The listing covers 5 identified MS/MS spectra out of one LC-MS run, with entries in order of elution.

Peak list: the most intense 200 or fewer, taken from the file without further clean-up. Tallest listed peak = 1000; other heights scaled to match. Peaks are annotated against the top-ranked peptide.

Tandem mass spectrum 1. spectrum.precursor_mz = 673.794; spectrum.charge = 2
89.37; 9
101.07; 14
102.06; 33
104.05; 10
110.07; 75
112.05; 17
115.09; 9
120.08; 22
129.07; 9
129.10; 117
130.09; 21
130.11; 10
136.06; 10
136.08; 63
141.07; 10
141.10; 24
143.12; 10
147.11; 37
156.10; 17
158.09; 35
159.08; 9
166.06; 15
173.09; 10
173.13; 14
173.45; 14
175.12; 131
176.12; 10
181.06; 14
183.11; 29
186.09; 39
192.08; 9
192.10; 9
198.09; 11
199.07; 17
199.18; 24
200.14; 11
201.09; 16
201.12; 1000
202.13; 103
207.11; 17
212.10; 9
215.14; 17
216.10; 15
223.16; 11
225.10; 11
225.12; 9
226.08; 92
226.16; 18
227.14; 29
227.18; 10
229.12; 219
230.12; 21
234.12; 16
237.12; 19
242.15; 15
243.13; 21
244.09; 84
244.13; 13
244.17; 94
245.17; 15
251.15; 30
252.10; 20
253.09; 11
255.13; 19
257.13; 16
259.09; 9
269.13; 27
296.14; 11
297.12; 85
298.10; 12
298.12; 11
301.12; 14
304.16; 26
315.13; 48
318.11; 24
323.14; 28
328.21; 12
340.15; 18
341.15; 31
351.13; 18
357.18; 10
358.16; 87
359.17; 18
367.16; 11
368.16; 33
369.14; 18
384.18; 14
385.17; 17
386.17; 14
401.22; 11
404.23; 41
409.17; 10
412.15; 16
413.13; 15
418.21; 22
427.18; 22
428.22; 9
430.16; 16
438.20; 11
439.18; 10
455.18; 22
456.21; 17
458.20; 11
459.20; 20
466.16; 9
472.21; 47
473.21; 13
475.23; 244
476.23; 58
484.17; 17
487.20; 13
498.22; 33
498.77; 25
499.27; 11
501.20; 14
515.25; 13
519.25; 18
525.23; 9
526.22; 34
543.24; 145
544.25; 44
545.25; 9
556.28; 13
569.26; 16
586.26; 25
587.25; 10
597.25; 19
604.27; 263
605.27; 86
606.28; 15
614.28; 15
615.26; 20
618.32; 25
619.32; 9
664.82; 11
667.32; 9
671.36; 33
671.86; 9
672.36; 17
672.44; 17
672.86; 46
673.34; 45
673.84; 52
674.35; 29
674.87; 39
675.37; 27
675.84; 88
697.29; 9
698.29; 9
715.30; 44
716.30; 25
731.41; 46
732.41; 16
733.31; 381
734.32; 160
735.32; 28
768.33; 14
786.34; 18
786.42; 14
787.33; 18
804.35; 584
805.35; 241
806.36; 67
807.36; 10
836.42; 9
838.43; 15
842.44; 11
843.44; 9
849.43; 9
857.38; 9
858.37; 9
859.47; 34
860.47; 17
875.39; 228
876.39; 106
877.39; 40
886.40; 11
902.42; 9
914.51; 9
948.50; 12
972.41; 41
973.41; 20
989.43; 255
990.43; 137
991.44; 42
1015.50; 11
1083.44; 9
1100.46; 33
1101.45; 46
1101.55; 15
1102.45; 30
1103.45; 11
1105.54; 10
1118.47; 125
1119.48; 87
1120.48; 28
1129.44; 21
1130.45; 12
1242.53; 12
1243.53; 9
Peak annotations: a2 201.12, y7 804.35, y6 733.31, y5 604.27, y9 989.43, y4 475.23, y7+i 805.35, y8 875.39, b2 229.12, y6+i 734.32, b5 543.24, y9+i 990.43, y1 175.12, y10 1118.47, y8+i 876.39, a2+i 202.13, internal EN-H2O 226.08, b3 358.16, y10+i 1119.48, y5+i 605.27, internal ENA-H2O 297.12, internal EN 244.09, y7+2i 806.36, y4+i 476.23, internal ENA 315.13, b4 472.21, y10-NH3 1101.45, y6-H2O 715.30, b5+i 544.25, y9+2i 991.44, y9-NH3 972.41, y8+2i 877.39, internal NA 186.09, y1-NH3 158.09, b5-NH3 526.22, y10-H2O 1100.46, Imm-E 102.06, y10-NH3+i 1102.45, y6+2i 735.32, y10+2i 1120.48, y2 304.16, y5-H2O 586.26, y6-H2O+i 716.30, b4-NH3 455.18, y3 418.21, internal IE 243.13, b2+i 230.12, y9-NH3+i 973.41, b6-NH3 597.25, b3-H2O 340.15, y7-NH3 787.33, y7-H2O 786.34, b3+i 359.17, internal IE-CO 215.14, internal AE 201.09, internal NAA 257.13, internal EEGN 430.16, b6 614.28, internal EN-CO 216.10, y5+2i 606.28, internal ENAA 386.17, internal EGN 301.12, b4+i 473.21, a5 515.25, y8^2 438.20, y4-NH3 458.20, y10-NH3+2i 1103.45, y6^2 367.16, internal ENA-H2O+i 298.12, internal IEN 357.18, y7+3i 807.36, y1+i 176.12, internal AE-CO 173.09, y8-H2O 857.38, internal IE-H2O 225.12, y8-H2O+i 858.37, b5+2i 545.25, b5-H2O 525.23, internal EE 259.09, internal IENA 428.22
ID: DIENAAEEGNER
How sure: very high
Intensity explained: 72%
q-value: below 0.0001
Precursor neutral mass: 1345.573 Da
Order not shown by the fragments: D1-I2

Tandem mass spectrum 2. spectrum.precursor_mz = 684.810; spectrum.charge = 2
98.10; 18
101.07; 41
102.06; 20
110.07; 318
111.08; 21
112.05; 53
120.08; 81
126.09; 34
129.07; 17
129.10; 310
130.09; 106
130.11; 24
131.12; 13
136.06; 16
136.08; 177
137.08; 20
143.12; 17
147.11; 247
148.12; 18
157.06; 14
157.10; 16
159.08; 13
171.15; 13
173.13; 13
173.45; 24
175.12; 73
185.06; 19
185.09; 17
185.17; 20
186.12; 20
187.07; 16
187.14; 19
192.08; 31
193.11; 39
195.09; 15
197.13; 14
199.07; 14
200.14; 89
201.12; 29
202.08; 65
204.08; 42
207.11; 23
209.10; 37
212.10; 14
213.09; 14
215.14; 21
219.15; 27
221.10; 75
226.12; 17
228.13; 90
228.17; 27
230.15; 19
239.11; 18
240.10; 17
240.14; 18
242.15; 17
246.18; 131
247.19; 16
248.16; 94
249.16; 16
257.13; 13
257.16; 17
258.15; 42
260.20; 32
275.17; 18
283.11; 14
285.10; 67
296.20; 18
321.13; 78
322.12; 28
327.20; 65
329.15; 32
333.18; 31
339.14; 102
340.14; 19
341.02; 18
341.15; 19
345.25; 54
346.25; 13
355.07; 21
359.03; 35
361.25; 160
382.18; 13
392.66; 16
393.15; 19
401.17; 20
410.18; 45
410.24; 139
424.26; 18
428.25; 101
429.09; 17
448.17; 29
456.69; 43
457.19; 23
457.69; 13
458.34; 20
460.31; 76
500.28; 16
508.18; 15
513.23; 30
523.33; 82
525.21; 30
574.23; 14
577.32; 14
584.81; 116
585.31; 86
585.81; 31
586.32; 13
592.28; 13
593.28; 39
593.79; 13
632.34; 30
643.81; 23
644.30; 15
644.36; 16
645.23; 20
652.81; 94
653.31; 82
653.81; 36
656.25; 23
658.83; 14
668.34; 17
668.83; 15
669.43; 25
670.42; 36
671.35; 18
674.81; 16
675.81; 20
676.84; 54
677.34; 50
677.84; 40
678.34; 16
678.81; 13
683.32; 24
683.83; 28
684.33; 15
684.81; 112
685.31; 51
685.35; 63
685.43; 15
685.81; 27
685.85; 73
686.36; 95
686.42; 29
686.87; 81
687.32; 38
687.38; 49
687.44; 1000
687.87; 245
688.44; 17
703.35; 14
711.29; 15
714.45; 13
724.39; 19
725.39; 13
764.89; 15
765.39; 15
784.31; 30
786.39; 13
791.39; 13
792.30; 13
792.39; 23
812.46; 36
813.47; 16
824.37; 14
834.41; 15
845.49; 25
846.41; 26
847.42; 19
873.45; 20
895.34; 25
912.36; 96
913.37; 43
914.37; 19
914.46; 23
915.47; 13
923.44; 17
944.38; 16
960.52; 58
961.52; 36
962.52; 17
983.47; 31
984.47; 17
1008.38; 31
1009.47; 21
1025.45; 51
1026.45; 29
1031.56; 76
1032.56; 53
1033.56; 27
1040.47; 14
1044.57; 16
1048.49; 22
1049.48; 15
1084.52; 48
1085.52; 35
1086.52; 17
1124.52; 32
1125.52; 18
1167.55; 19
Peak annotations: Imm-H 110.07, y1-H2O 129.10, y1 147.11, y3 361.25, parent^2 684.81, y1-NH3 130.09, parent-CH4SO^2 652.81, y2 248.16, parent-CH4SO^2+i 653.31, Imm-F 120.08, b2-CH4SO 221.10, b2 285.10, parent^2+i 685.31, y10 1084.52, parent-CH4SO^2+2i 653.81, y10+i 1085.52, b9 1008.38, y9 983.47, parent^2+2i 685.81, y1-H2O+i 130.11, Imm-H+i 111.08, Imm-E 102.06, parent-H2O^2 675.81, b6 645.23, y2-H2O 230.15, y11-CH4SO 1167.55, y6 724.39, y1+i 148.12, y10+2i 1086.52, y9+i 984.47, b9-CH4SO 944.38, y2+i 249.16, y5 577.32, b7 792.30, y6+i 725.39
ID: HM(+15.99)TGSDFSEITK
How sure: very high
Intensity explained: 26%
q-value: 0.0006
Precursor neutral mass: 1367.605 Da
Order not shown by the fragments: H1-M2, G4-D6, S8-E9
Likely also present: SNHADMQQIVVK/2 at m/z 685.35, with b2 202.08, y2 246.18, b3 339.14, y3 345.25, b4 410.18, y4 458.34, b5 525.21, b6 656.25, y6 714.45, b7 784.31, y7 845.49, b8 912.36, y8 960.52, b9 1025.45, y9 1031.56, b10 1124.52

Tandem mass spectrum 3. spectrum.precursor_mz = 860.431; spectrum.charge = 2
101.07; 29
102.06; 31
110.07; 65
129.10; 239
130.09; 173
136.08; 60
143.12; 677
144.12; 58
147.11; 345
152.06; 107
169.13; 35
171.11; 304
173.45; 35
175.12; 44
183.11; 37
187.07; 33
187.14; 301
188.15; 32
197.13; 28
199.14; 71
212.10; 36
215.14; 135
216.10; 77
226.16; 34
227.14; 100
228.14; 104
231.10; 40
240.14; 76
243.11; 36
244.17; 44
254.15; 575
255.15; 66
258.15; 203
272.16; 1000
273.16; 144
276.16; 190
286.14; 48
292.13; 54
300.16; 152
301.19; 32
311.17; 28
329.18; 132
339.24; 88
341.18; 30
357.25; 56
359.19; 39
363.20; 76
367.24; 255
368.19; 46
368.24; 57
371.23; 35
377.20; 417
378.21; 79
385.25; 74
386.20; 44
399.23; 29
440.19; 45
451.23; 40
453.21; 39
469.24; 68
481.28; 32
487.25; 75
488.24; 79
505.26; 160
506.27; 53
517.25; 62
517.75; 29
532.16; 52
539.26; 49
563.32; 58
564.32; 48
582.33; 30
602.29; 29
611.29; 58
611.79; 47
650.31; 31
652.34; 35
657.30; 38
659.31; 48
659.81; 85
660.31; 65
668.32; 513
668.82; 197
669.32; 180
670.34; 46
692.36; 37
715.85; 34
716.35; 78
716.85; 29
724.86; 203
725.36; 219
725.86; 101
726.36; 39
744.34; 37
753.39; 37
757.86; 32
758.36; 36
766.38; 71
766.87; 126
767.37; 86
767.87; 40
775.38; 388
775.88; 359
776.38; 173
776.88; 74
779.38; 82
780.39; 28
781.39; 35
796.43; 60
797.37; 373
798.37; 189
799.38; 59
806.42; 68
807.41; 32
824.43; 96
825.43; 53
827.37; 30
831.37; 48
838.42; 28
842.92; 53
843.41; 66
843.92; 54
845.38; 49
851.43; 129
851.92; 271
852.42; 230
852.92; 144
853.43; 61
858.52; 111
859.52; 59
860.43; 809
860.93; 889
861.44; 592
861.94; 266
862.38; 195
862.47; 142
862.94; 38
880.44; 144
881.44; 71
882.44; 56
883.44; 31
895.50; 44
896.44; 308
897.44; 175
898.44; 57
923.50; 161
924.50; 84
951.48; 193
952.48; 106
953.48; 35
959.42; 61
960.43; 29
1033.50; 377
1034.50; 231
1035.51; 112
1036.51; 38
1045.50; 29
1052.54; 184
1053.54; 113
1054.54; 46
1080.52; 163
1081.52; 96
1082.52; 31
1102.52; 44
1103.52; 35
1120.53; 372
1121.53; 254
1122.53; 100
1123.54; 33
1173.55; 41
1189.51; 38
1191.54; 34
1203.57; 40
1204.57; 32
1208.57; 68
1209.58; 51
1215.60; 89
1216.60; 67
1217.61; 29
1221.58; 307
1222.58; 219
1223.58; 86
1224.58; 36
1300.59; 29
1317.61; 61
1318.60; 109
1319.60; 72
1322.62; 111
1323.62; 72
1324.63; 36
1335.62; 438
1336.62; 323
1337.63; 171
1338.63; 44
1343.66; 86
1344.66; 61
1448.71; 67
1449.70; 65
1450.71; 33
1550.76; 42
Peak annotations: b3 272.16, parent^2+i 860.93, parent^2 860.43, a2 143.12, parent^2+2i 861.44, b3-H2O 254.15, y11 1335.62, y3 377.20, y13^2 775.38, y8 1033.50, y6 797.37, y9 1120.53, y13^2+i 775.88, y1 147.11, y11+i 1336.62, y7 896.44, y10 1221.58, b2 171.11, internal IT-CO 187.14, parent-NH3^2 851.92, parent^2+3i 861.94, b4-H2O 367.24, y9+i 1121.53, y1-H2O 129.10, y8+i 1034.50, parent-NH3^2+i 852.42, y12^2+i 725.36, y10+i 1222.58, y12^2 724.86, y2-H2O 258.15, y2 276.16, y6+i 798.37, b10 1052.54, y7+i 897.44, y1-NH3 130.09, y13^2+2i 776.38, y11+2i 1337.63, b9 923.50, y4 505.26, b3+i 273.16, parent-NH3^2+2i 852.92, internal IT 215.14, internal TIN 329.18, parent-H2O^2 851.43, y13-NH3^2 766.87, b10+i 1053.54, y8+2i 1035.51, y11-NH3 1318.60, internal IN 228.14, y12^2+2i 725.86, y9+2i 1122.53, b8 824.43, b11 1215.60, y10+2i 1223.58, b12 1343.66, y13-NH3^2+i 767.37, y11-NH3^2 659.81, b9+i 924.50, y4-NH3 488.24, y3+i 378.21, y12-NH3^2 716.35, internal NT 216.10, y4-H2O 487.25, b4 385.25, y13^2+3i 776.88, y11-NH3+i 1319.60, y13-H2O^2 766.38, b8-H2O 806.42, b11+i 1216.60, y12 1448.71, b3-H2O+i 255.15, Imm-H 110.07, y12+i 1449.70, y11-NH3^2+i 660.31, y8^2 517.25, b12+i 1344.66, y11-H2O 1317.61, parent-NH3^2+3i 853.43, Imm-Y 136.08, a8 796.43, y6+2i 799.38, y10^2 611.29, a2+i 144.12, y7+2i 898.44, b4-H2O+i 368.24, a4 357.25, internal YQ 292.13, b8+i 825.43, y4+i 506.27, y11-H2O^2 659.31, y10^2+i 611.79, b10+2i 1054.54, internal NTSH 440.19, y9-H2O 1102.52, y11+3i 1338.63, a3 244.17, a9 895.50, y13-NH3^2+2i 767.87, y10-H2O 1203.57, internal TE 231.10, y3-H2O 359.19, y12^2+3i 726.36, internal SHVE 453.21, y8+3i 1036.51, y10+3i 1224.58, y9-H2O+i 1103.52, y12-H2O^2 715.85, y9+3i 1123.54, y12+2i 1450.71, internal IT-CO+i 188.15, y10-H2O+i 1204.57, b5-H2O 481.28, Imm-E 102.06, y5-H2O 650.31, b6-H2O 582.33, y10-H2O^2 602.29, b11+2i 1217.61, Imm-Q 101.07, y8^2+i 517.75, y12-NH3^2+i 716.85, internal TIN-H2O 311.17, internal IT-H2O 197.13
ID: GITINTSHVEYQTEK
How sure: very high
Intensity explained: 78%
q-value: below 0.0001
Precursor neutral mass: 1718.847 Da
Order not shown by the fragments: G1-I2

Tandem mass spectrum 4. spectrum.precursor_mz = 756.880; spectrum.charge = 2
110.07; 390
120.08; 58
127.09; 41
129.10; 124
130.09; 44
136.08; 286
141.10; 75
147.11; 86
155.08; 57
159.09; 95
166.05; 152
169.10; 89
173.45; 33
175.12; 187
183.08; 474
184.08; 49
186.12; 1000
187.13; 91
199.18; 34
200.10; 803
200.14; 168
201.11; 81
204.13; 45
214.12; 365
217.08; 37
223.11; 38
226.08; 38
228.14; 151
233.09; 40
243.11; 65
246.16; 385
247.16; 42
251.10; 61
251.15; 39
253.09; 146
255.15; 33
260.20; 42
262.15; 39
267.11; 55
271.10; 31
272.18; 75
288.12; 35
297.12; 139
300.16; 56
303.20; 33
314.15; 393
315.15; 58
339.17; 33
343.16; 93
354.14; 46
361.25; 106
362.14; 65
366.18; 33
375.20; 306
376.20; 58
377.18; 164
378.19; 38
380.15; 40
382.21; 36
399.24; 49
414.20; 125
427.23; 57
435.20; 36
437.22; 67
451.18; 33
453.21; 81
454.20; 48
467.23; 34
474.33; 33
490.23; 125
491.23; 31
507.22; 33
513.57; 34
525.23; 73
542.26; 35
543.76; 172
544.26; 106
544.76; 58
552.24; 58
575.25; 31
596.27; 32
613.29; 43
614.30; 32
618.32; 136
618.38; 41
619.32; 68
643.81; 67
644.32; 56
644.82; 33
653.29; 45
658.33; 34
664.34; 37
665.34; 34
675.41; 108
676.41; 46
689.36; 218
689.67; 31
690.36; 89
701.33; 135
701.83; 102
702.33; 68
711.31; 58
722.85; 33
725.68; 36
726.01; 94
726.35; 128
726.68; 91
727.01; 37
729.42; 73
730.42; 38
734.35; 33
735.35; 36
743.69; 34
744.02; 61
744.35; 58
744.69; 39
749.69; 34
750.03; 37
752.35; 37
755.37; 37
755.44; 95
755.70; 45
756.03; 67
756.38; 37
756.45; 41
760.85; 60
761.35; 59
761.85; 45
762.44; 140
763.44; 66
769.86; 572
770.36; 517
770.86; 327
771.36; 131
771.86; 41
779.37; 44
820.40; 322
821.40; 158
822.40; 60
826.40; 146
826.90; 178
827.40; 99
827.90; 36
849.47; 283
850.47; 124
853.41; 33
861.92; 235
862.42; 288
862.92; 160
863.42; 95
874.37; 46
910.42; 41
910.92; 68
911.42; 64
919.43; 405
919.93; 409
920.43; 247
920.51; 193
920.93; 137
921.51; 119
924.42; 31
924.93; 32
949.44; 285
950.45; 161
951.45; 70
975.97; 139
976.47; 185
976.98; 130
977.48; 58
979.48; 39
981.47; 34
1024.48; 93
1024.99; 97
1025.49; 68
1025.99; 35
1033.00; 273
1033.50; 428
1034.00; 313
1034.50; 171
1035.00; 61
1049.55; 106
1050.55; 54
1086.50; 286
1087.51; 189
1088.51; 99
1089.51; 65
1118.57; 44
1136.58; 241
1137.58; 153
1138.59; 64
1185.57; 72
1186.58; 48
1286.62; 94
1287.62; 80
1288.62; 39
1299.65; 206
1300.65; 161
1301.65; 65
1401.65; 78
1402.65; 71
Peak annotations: a2 186.12, b2 214.12, Imm-Y 136.08, y9 849.47, y12 1136.58, y13 1299.65, y10 920.51, b3 377.18, y13+i 1300.65, y12+i 1137.58, y8 762.44, y9+i 850.47, y1-H2O 129.10, y10+i 921.51, y7 675.41, y11 1049.55, y3 361.25, a2+i 187.13, y1 147.11, y8+i 763.44, y13+2i 1301.65, internal YSE-H2O 362.14, y12+2i 1138.59, y11+i 1050.55, y7+i 676.41, y1-NH3 130.09, y12-H2O 1118.57, y2 260.20, y6 618.38, internal YSE 380.15, b3+i 378.19, internal SEA 288.12, y4 474.33, internal YSEA 451.18, b5-H2O 575.25
ID: NVYSEASSGGSITLK
How sure: very high
Intensity explained: 21%
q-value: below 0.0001
Precursor neutral mass: 1511.745 Da
Order not shown by the fragments: N1-V2, G10-S11
Likely also present: AQNLDAIHDTVHEMAKDEAR/3 at m/z 755.36, with y1 175.12, b2 200.10, y2 246.16, b3 314.15, y3 375.20, b4 427.23, y4 490.23, b5 542.26, b6 613.29, y5 618.32, y6 689.36, y7 820.40, y8 949.44, y9 1086.50, y10 1185.57, y11 1286.62, y12 1401.65

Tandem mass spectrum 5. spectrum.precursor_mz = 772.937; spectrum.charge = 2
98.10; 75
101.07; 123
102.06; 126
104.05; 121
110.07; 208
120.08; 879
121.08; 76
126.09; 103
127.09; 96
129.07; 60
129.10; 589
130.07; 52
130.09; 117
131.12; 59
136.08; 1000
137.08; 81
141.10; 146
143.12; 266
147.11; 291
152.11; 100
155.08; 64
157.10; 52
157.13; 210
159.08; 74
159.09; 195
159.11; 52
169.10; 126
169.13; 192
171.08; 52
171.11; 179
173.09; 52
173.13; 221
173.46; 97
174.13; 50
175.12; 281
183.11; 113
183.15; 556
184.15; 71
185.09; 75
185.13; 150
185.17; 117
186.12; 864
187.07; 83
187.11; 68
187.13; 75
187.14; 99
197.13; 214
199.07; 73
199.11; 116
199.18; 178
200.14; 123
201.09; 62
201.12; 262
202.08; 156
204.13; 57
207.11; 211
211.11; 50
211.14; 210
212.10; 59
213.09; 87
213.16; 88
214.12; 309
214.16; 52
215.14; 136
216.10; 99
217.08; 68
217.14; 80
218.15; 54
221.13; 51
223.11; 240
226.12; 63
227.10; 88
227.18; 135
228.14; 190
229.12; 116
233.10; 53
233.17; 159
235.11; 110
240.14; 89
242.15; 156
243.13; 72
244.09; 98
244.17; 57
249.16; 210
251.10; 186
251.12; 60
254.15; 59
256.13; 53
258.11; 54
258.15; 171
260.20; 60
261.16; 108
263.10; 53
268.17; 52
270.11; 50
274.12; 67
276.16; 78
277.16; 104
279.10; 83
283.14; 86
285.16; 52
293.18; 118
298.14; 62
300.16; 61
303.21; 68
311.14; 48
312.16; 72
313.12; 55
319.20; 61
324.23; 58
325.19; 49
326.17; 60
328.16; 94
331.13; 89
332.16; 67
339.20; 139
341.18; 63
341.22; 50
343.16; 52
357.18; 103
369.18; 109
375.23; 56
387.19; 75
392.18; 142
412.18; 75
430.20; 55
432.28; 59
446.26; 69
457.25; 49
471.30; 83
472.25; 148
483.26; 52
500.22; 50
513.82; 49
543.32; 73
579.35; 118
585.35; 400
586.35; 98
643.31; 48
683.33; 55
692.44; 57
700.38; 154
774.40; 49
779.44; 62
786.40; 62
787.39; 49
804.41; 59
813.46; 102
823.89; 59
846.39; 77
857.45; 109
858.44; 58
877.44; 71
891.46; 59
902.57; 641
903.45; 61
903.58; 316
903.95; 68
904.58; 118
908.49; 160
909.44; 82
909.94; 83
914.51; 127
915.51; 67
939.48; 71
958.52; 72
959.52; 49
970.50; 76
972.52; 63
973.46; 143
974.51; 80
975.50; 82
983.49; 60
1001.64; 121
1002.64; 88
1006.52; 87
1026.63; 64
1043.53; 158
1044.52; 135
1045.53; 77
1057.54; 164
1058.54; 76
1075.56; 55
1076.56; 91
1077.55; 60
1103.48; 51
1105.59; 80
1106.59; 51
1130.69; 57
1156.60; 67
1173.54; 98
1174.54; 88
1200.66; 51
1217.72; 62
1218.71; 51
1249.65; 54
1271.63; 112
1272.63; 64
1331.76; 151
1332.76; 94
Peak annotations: Imm-F 120.08, a2 186.12, y8 902.57, y1-H2O 129.10, y8+i 903.58, b2 214.12, y1 147.11, y2-NH3 201.12, y12 1331.76, Imm-E 102.06, y2-H2O 200.14, y9 1001.64, y5 579.35, y8+2i 904.58, y1-NH3 130.09, b3 328.16, y12+i 1332.76, internal NSE 331.13, y9+i 1002.64, internal PIIF 471.30, Imm-F+i 121.08, a2+i 187.13, y11 1217.72, y3 319.20, internal EVP 326.17, y4 432.28, internal PII 324.23, y10 1130.69, y6 692.44, internal VNSE 430.20, internal NSE-H2O 313.12, y2 218.15, b3-NH3 311.14, b6 643.31
ID: NVNSEVPIIFLTAK
How sure: high
Intensity explained: 27%
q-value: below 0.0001
Precursor neutral mass: 1543.859 Da
Order not shown by the fragments: N1-V2, P7-I8

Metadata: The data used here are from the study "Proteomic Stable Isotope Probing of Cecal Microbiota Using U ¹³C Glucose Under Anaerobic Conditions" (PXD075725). Cleaved with trypsin. Spectra from Orbitrap Fusion Lumos, fragmentation method HCD.